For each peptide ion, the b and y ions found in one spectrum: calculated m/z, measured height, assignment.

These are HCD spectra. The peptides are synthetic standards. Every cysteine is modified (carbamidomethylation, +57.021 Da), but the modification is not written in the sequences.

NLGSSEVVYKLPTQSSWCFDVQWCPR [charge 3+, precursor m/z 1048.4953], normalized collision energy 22
- 175.1190 | 16 <y1>
- 228.1343 | 81 <b2>
- 272.1717 | 95 <y2>
- 285.1557 | 24 <b3>
- 372.1878 | 31 <b4>
- 432.2024 | 100 <y3>
- 588.2624 | 22 <b6>
- 618.2817 | 65 <y4>
- 687.3308 | 33 <b7>
- 727.3106 | 24 <y10²⁺>
- 746.3403 | 86 <y5>
- 770.8267 | 23 <y11²⁺>
- 786.3992 | 52 <b8>
- 845.4087 | 33 <y6>
- 949.4625 | 35 <b9>
- 960.4356 | 46 <y7>
- 977.4222 | 95 <y15²⁺>
- 1018.9910 | 34 <b18²⁺>
- 1033.9642 | 22 <y16²⁺>
- 1077.5575 | 20 <b10>
- 1098.0117 | 29 <y17²⁺>
- 1107.5040 | 73 <y8>
- 1179.5433 | 57 <y18²⁺>
- 1190.6416 | 65 <b11>
- 1229.0775 | 33 <y19²⁺>
- 1267.5347 | 83 <y9>
- 1278.6118 | 36 <y20²⁺>
- 1386.6490 | 21 <y22²⁺>
- 1453.6140 | 27 <y10>
- 1458.6758 | 36 <y24²⁺>
- 1627.6781 | 21 <y12>

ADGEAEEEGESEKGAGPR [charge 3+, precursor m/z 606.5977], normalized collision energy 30
- 175.1190 | 6 <y1>
- 187.0713 | 70 <b2>
- 244.0928 | 25 <b3>
- 373.1354 | 18 <b4>
- 401.2143 | 5 <y8²⁺>
- 444.1725 | 5 <b5>
- 457.2518 | 13 <y5>
- 494.2463 | 23 <y10²⁺>
- 558.7676 | 27 <y11²⁺>
- 623.2889 | 40 <y12²⁺>
- 687.8102 | 57 <y13²⁺>
- 723.3288 | 100 <y14²⁺>
- 787.8501 | 21 <y15²⁺>
- 801.4213 | 10 <y8>
- 816.3608 | 94 <y16²⁺>
- 987.4854 | 15 <y10>
- 1116.5280 | 7 <y11>
- 1245.5706 | 7 <y12>

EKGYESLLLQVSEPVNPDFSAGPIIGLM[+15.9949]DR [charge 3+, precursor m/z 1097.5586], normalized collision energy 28
- 175.1190 | 34 <y1>
- 290.1459 | 9 <y2>
- 437.1813 | 10 <y3>
- 465.7575 | 8 <y8²⁺>
- 494.2682 | 6 <y9²⁺>
- 550.2654 | 8 <y4>
- 607.2868 | 70 <y5>
- 720.3709 | 50 <y6>
- 752.8768 | 25 <y14²⁺>
- 807.3883 | 17 <b7>
- 809.8983 | 10 <y15²⁺>
- 833.4550 | 14 <y7>
- 907.9589 | 32 <y17²⁺>
- 920.4724 | 32 <b8>
- 930.5077 | 57 <y8>
- 942.4911 | 7 <b17²⁺>
- 972.4802 | 9 <y18²⁺>
- 987.5292 | 100 <y9>
- 1033.5564 | 32 <b9>
- 1058.5663 | 51 <y10>
- 1145.5983 | 48 <y11>
- 1161.6150 | 26 <b10>
- 1242.6438 | 10 <y23²⁺>
- 1260.6835 | 28 <b11>
- 1292.6667 | 29 <y12>
- 1347.7155 | 11 <b12>
- 1407.6937 | 14 <y13>
- 1476.7581 | 31 <b13>
- 1504.7465 | 62 <y14>
- 1618.7894 | 14 <y15>
- 1786.9221 | 7 <b16>

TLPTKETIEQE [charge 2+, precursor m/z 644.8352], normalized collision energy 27
- 148.0604 | 6 <y1>
- 215.1390 | 18 <b2>
- 276.1190 | 8 <y2>
- 312.1918 | 1 <b3>
- 386.2160 | 1 <b7²⁺>
- 405.1616 | 3 <y3>
- 507.2793 | 1 <b9²⁺>
- 518.2457 | 1 <y4>
- 537.7693 | 100 <y9²⁺>
- 541.3344 | 1 <b5>
- 594.3113 | 1 <y10²⁺>
- 619.2933 | 1 <y5>
- 670.3770 | 10 <b6>
- 748.3359 | 1 <y6>
- 771.4247 | 2 <b7>
- 876.4309 | 3 <y7>
- 884.5088 | 2 <b8>
- 977.4786 | 4 <y8>
- 1013.5513 | 3 <b9>
- 1074.5314 | 47 <y9>
- 1141.6100 | 1 <b10>

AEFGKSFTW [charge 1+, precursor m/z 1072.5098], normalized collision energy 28
- 201.0870 | 23 <b2>
- 205.0972 | 3 <y1>
- 306.1448 | 6 <y2>
- 348.1554 | 20 <b3>
- 405.1768 | 31 <b4>
- 453.2133 | 2 <y3>
- 533.2719 | 52 <b5>
- 540.2453 | 2 <y4>
- 620.3038 | 98 <b6>
- 668.3402 | 68 <y5>
- 725.3617 | 42 <y6>
- 767.3723 | 89 <b7>
- 868.4199 | 100 <b8>
- 872.4301 | 63 <y7>
- 1001.4727 | 5 <y8>

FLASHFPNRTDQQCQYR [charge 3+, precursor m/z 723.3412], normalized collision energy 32
- 175.1190 | 6 <y1>
- 261.1598 | 34 <b2>
- 332.1969 | 8 <b3>
- 338.1823 | 1 <y2>
- 419.2289 | 1 <b4>
- 535.7802 | 1 <b9²⁺>
- 556.2878 | 10 <b5>
- 586.3040 | 1 <b10²⁺>
- 626.2715 | 2 <y4>
- 643.8174 | 8 <b11²⁺>
- 684.8073 | 2 <y10²⁺>
- 703.3562 | 9 <b6>
- 733.3337 | 100 <y11²⁺>
- 754.3301 | 2 <y5>
- 806.8679 | 69 <y12²⁺>
- 875.3973 | 37 <y13²⁺>
- 882.3887 | 17 <y6>
- 918.9133 | 47 <y14²⁺>
- 954.4319 | 86 <y15²⁺>
- 997.4523 | 2 <b16²⁺>
- 1010.9739 | 6 <y16²⁺>
- 1098.4633 | 2 <y8>

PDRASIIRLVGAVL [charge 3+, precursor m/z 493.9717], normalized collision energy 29
- 132.1019 | 29 <y1>
- 231.1703 | 4 <y2>
- 369.1881 | 1 <b3>
- 440.2252 | 1 <b4>
- 455.2669 | 1 <b8²⁺>
- 511.8089 | 1 <b9²⁺>
- 527.2573 | 1 <b5>
- 561.3431 | 2 <b10²⁺>
- 589.8538 | 11 <b11²⁺>
- 625.3724 | 100 <b12²⁺>
- 674.9066 | 90 <b13²⁺>
- 727.4825 | 1 <y7>
- 840.5665 | 1 <y8>
- 1249.7375 | 1 <b12>

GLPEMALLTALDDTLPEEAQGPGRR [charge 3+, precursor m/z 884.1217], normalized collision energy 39
- 171.1128 | 13 <b2>
- 175.1190 | 60 <y1>
- 268.1656 | 21 <b3>
- 371.2094 | 5 <y7²⁺>
- 397.2082 | 4 <b4>
- 435.7307 | 9 <y8²⁺>
- 500.2520 | 4 <y9²⁺>
- 548.7783 | 31 <y10²⁺>
- 599.2858 | 12 <b6>
- 605.3204 | 9 <y11²⁺>
- 655.8442 | 100 <y12²⁺>
- 712.3698 | 6 <b7>
- 713.3577 | 70 <y13²⁺>
- 741.4114 | 16 <y7>
- 770.8712 | 11 <y14²⁺>
- 827.4132 | 14 <y15²⁺>
- 862.9318 | 22 <y16²⁺>
- 870.4540 | 6 <y8>
- 913.4556 | 45 <y17²⁺>
- 969.9976 | 37 <y18²⁺>
- 1026.5397 | 25 <y19²⁺>
- 1062.0582 | 28 <y20²⁺>
- 1096.5494 | 19 <y10>
- 1127.5785 | 22 <y21²⁺>
- 1192.0997 | 9 <y22²⁺>
- 1225.6497 | 7 <b12>
- 1240.6261 | 7 <y23²⁺>

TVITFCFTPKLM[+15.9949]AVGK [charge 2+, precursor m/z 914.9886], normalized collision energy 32
- 147.1128 | 13 <y1>
- 201.1234 | 100 <b2>
- 204.1343 | 34 <y2>
- 303.2027 | 4 <y3>
- 314.2074 | 24 <b3>
- 374.2398 | 14 <y4>
- 415.2551 | 22 <b4>
- 521.2752 | 7 <y5>
- 634.3305 | 22 <y11²⁺>
- 707.8647 | 13 <y12²⁺>
- 758.3885 | 21 <y13²⁺>
- 814.9306 | 19 <y14²⁺>
- 859.5070 | 55 <y8>
- 960.5547 | 14 <y9>
- 1107.6230 | 22 <y10>
- 1267.6537 | 35 <y11>
- 1414.7222 | 19 <y12>
- 1515.7698 | 20 <y13>
- 1628.8539 | 4 <y14>

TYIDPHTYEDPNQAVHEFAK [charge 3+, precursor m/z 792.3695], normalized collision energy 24
- 147.1128 | 22 <y1>
- 265.1183 | 75 <b2>
- 378.2024 | 12 <b3>
- 493.2293 | 23 <b4>
- 570.7935 | 75 <y10²⁺>
- 628.3069 | 30 <y11²⁺>
- 631.3198 | 14 <y5>
- 730.3882 | 21 <y6>
- 774.3599 | 36 <y13²⁺>
- 801.4254 | 12 <y7>
- 823.3601 | 11 <b14²⁺>
- 828.3887 | 49 <b7>
- 893.4132 | 12 <y15²⁺>
- 929.4839 | 10 <y8>
- 941.9396 | 100 <y16²⁺>
- 999.4531 | 23 <y17²⁺>
- 1055.9951 | 28 <y18²⁺>
- 1235.5215 | 28 <b10>